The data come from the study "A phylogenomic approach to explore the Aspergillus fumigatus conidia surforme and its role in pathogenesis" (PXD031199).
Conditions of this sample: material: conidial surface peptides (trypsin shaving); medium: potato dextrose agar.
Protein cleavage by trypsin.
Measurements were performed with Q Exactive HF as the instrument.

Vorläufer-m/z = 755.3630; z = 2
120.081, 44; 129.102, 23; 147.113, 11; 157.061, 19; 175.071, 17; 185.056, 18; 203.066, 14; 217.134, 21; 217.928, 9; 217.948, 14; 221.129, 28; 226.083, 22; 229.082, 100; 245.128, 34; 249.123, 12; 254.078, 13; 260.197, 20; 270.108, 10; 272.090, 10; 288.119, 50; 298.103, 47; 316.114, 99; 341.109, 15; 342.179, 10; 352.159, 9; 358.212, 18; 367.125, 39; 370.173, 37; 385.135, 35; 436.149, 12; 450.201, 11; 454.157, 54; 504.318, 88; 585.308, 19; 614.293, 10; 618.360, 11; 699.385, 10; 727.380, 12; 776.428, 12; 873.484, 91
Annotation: 120.081 -> Imm-F; 129.102 -> y1-H2O; 147.113 -> y1; 157.061 -> SS-H2O internal; 175.071 -> SS internal; 185.056 -> DS-H2O internal; 203.066 -> DS internal; 217.134 -> FP-CO internal; 229.082 -> b2; 245.128 -> FP internal; 260.197 -> y2; 288.119 -> a3; 298.103 -> b3-H2O; 316.114 -> b3; 358.212 -> PFL internal; 370.173 -> PGTN internal; 385.135 -> b4-H2O; 504.318 -> y4; 614.293 -> PGTNPF internal; 618.360 -> y5; 776.428 -> y7; 873.484 -> y8
Best candidate: [Acetyl]-ADSSSFPGTNPFLK
Conf.: 99%
Alternative assignments: n/a
Modifications: acetylation on the N-terminus
Elemental formula: C68H100N16O23
Theoretical neutral mass: 1508.7147 Da
Mass error: -2.2 ppm
Explained intensity: 73%
Bonds covered: 8 of 13
Order taken from the database: A1-D2, S4-F6, G8-T9, P11-F12